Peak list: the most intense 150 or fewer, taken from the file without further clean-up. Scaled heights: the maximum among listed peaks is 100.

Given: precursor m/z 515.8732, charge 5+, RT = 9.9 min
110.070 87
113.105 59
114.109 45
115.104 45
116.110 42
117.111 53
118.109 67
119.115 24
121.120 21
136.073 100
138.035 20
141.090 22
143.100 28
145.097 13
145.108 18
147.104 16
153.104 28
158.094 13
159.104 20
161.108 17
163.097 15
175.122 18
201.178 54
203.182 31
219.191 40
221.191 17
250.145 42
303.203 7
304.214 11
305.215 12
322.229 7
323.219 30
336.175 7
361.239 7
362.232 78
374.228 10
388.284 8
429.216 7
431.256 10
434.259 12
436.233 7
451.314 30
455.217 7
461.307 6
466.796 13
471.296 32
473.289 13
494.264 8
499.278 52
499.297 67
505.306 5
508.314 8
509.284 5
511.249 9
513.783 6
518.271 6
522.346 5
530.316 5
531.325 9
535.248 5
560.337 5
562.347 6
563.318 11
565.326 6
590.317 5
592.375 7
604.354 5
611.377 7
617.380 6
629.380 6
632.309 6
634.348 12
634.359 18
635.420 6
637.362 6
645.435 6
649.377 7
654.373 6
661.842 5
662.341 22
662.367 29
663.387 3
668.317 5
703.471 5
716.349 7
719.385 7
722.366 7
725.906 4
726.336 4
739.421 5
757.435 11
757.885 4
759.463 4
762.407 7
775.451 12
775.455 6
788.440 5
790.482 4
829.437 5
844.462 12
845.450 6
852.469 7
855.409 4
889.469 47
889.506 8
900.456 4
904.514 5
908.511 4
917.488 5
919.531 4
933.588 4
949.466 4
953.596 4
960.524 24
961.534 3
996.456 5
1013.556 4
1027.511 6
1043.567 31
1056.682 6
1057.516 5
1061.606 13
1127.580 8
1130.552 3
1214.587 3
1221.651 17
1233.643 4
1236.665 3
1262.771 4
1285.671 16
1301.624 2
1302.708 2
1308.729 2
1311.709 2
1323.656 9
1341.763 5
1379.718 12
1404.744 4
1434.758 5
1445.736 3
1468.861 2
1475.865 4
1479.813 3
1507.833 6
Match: [iTRAQ8plex]-GHYLNATAGTC[Carbamidomethyl]EEM[Oxidation]IK[iTRAQ8plex]R
Assignment confidence: 0.99
Modifications: an iTRAQ 8-plex tag on the N-terminus, carbamidomethylation on C11, oxidation on M14 and an iTRAQ 8-plex tag on K16; Bond coverage: 12 of 16; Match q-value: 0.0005; Precursor neutral mass: 2574.330 Da; Order not fixed by the main ion series: G9-T10, E12-I15
Matched peaks: 136.07 -> immonium Y, 110.07 -> immonium H, 362.23 -> b1, 499.30 -> b2, 118.11 -> tag reporter, 113.11 -> tag reporter, 117.11 -> tag reporter, 889.47 -> b5, 114.11 -> tag reporter, 115.10 -> tag reporter, 116.11 -> tag reporter, 250.15 -> b2^2, 471.30 -> a2, 1043.57 -> b7-H2O, 662.37 -> b3, 119.12 -> tag reporter, 960.52 -> b6, 121.12 -> tag reporter, 634.36 -> a3, 175.12 -> y1, 1285.67 -> y7, 158.09 -> y1-NH3, 305.22 -> whole tag, 775.45 -> b4, 304.21 -> y2^2, 563.32 -> y6^2, 757.44 -> b4-H2O, 429.22 -> y7^3, 436.23 -> b5-H2O^2, 722.37 -> y9^2, 703.47 -> y3-NH3, 757.89 -> y10^2, 961.53 -> b6 M+1

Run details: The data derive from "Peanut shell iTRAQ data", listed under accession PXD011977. Material from Arachis hypogaea was analysed. Sample conditions: run type: fraction series; material: shell; extract: high-pH reversed-phase peptide fraction; itraq channels: mixed treatment conditions. Digestion: trypsin. Which instrument? TripleTOF 5600.